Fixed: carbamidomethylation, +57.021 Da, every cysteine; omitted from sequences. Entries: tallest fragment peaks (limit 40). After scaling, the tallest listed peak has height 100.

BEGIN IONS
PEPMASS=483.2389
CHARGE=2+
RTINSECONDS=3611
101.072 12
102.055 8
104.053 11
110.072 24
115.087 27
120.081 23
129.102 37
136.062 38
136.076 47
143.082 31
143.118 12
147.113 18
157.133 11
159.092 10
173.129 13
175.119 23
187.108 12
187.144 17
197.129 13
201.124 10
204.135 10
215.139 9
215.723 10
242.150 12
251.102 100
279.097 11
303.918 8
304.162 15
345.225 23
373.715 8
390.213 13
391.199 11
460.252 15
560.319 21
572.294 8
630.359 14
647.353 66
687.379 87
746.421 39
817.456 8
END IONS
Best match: DYGGIDGLR
How sure: firm
Modified residues: none
Theoretical neutral mass: 964.4614 Da
Organism: Mus musculus
Order not fixed by the main ion series: D1-Y2, G4-I5, G7-L8
Fragment annotation: 175.119 = y1, 345.225 = y3, 460.252 = y4, 630.359 = y6, 687.379 = y7, 279.097 = b2, 251.102 = a2, 391.199 = int YGGI, 136.076 = immonium Y

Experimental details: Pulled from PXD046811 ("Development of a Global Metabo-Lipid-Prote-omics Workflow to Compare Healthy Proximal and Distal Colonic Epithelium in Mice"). The sample was taken from Mus musculus. Recorded for this sample: genotype: wild type; health: healthy. Proteolysis was carried out with trypsin. Spectra from Q Exactive HF-X, fragmentation method HCD.